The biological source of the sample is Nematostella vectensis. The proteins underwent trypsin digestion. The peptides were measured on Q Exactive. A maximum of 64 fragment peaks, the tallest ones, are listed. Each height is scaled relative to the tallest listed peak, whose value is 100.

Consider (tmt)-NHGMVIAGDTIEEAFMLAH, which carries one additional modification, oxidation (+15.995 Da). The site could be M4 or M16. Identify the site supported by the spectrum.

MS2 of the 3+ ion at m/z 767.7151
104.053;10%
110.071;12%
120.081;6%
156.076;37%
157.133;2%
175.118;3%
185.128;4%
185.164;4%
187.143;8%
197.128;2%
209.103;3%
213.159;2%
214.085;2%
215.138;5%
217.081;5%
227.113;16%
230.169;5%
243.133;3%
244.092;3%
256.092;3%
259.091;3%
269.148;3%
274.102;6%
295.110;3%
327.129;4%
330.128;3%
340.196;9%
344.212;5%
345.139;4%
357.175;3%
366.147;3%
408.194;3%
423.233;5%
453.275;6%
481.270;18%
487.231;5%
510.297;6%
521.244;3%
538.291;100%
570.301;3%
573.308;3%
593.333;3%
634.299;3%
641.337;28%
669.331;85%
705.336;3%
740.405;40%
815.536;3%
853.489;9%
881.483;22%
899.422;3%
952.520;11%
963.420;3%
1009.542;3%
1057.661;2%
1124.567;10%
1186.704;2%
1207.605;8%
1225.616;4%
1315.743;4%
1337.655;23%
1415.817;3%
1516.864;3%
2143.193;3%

Result: site M16, (tmt)-NHGMVIAGDTIEEAFM(ox)LAH. b6 at 881.483, b7 at 952.520 and b9 at 1124.567 can be explained by M16 but not by M4.

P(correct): 99%
Peak assignments:
- 156.076: y1
- 227.113: y2
- 340.196: y3
- 487.231: y4
- 634.299: y5
- 705.336: y6
- 963.420: y8
- 344.212: b1
- 481.270: b2
- 538.291: b3
- 669.331: b4
- 881.483: b6
- 952.520: b7
- 1009.542: b8
- 1124.567: b9
- 1225.616: b10
- 209.103: y2-18
- 423.233: y4-64
- 570.301: y5-64
- 899.422: y8-64
- 1207.605: b10-18
- 453.275: a2
- 510.297: a3
- 641.337: a4
- 853.489: a6
- 157.133: internal IA-28
- 185.128: internal IA
- 185.164: internal VI-28
- 187.143: internal TI-28
- 197.128: internal TI-18
- 213.159: internal VI
- 215.138: internal TI
- 217.081: internal DT
- 243.133: internal IE
- 244.092: internal AGD
- 256.092: internal GDT-18
- 259.091: internal EE
- 274.102: internal GDT
- 295.110: internal FM(ox)
- 330.128: internal EEA
- 345.139: internal AGDT
- 357.175: internal IAGD
- 366.147: internal AFM(ox)
- 408.194: internal FM(ox)L
- 104.053: imm. M
- 110.071: imm. H
- 120.081: imm. F
- 230.169: cleaved tag